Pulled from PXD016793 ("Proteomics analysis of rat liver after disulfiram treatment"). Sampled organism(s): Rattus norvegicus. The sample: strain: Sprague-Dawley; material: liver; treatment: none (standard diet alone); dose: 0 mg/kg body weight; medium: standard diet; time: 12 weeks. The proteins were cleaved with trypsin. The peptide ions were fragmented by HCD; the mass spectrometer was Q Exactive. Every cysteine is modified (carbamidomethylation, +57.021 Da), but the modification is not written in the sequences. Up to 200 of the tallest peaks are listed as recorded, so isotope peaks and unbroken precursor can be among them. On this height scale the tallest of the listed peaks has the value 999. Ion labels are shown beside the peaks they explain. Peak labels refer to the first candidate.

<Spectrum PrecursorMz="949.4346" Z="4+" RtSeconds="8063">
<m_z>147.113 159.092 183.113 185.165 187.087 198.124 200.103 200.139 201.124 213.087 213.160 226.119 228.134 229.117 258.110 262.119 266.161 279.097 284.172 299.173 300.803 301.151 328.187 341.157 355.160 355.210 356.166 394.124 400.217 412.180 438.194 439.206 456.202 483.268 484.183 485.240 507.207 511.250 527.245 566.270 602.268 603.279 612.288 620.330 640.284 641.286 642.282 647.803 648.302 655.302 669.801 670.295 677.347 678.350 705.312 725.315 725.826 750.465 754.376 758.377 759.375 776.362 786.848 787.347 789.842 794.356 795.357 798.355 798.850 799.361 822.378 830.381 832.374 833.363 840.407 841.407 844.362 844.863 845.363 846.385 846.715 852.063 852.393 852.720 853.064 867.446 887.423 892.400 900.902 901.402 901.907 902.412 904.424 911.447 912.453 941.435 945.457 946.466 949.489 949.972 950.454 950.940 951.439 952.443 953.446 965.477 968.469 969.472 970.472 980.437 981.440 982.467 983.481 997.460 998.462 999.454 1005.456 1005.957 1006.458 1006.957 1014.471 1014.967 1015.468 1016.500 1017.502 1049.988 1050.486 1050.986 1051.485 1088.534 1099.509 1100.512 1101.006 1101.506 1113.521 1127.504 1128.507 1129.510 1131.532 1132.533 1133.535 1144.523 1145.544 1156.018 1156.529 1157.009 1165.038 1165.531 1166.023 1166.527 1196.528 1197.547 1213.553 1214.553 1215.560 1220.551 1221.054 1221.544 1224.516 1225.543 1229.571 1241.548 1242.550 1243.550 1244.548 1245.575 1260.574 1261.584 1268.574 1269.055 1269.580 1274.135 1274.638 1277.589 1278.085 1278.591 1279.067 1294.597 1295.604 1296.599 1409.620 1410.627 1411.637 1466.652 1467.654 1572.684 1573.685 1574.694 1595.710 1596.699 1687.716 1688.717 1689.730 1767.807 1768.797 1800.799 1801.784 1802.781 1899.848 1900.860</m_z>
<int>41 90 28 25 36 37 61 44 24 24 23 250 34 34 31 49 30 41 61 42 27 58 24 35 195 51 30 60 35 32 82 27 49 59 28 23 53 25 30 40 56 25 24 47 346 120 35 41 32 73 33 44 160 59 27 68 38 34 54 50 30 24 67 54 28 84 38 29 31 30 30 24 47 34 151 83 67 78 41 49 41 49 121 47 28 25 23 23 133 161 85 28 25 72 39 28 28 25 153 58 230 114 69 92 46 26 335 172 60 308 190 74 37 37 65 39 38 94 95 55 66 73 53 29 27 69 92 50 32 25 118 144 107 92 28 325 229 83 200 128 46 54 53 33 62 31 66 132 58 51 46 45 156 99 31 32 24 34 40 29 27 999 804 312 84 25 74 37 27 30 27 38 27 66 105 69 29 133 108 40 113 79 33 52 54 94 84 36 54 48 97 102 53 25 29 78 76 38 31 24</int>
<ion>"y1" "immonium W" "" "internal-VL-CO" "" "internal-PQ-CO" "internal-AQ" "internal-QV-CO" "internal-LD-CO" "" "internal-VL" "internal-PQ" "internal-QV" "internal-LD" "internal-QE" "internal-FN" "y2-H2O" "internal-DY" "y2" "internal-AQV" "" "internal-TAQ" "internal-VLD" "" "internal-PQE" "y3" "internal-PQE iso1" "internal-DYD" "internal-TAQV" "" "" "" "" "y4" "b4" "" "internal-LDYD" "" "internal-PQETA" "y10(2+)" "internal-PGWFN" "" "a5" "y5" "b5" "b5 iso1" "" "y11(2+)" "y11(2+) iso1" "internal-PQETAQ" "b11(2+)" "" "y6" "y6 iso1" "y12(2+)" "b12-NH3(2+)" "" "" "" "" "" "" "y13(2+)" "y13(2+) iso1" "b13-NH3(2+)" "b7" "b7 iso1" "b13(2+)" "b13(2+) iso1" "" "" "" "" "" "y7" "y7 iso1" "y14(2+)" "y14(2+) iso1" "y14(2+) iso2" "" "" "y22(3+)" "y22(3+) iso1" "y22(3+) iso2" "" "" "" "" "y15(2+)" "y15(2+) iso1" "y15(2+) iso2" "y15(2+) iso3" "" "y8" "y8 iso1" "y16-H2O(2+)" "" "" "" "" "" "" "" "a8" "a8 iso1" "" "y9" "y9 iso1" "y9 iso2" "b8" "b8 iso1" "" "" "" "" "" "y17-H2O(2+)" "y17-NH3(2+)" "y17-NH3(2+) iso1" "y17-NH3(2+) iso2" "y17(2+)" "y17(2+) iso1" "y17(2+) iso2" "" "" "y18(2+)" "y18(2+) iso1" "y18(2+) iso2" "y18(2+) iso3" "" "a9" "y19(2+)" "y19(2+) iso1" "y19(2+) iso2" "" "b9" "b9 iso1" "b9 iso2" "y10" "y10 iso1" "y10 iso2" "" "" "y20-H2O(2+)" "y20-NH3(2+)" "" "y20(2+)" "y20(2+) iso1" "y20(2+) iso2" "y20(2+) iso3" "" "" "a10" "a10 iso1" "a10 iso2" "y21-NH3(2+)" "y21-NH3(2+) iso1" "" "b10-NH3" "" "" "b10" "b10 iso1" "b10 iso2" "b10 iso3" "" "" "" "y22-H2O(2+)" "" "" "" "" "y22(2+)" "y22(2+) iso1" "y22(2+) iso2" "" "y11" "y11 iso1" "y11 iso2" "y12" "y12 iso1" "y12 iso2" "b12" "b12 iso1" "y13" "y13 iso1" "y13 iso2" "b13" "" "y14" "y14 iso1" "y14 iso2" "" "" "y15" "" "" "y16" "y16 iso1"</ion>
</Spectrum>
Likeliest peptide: [Gln->pyro-Glu]-QGWERPGWFNPQETAQVLDYDYYGAYGHQAHK
Probability correct: 99%
PTMs: cyclisation to pyroglutamate on the N-terminus
Chemical formula: C175H232N46O51
Monoisotopic mass: 3793.6975 Da
Explained intensity: 80%
Protein match: Sarcosine dehydrogenase, mitochondrial (Sardh, Q64380)
Residues: 504-535
Residues whose order the peaks leave open: Q1-E4, P6-G7